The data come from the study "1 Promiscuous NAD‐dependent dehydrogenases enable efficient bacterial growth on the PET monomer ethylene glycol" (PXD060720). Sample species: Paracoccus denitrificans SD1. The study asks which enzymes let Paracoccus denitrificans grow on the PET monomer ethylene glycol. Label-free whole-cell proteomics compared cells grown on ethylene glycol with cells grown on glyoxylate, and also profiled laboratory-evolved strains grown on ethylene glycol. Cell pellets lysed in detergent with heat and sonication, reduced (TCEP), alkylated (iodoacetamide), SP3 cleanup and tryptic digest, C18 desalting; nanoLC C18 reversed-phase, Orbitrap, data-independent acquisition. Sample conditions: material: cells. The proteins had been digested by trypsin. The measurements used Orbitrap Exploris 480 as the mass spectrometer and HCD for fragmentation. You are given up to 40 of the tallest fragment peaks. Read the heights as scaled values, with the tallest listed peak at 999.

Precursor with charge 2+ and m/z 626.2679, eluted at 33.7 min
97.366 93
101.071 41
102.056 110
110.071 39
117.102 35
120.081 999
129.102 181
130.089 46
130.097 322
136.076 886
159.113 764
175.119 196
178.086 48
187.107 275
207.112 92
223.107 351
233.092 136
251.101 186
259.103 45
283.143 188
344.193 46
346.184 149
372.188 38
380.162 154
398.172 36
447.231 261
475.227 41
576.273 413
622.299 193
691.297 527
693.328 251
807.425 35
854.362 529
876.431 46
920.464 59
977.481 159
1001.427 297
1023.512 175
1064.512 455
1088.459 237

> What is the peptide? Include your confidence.
#1 YSFYDEGSAGR | very high, 99%

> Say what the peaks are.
{"102.056": "Imm-E", "120.081": "Imm-F", "136.076": "Imm-Y", "175.119": "y1", "223.107": "a2", "233.092": "b2-H2O", "251.101": "b2", "380.162": "b3-H2O", "398.172": "b3", "447.231": "y5", "576.273": "y6", "691.297": "y7", "854.362": "y8", "1001.427": "y9", "1088.459": "y10"}
Likely co-fragmented peptide: SVSGGGLAFEGNR/2 at m/z 625.81, with b2 187.107, y3 346.184, y4 475.227, y6 693.328, y10 977.481, y11 1064.512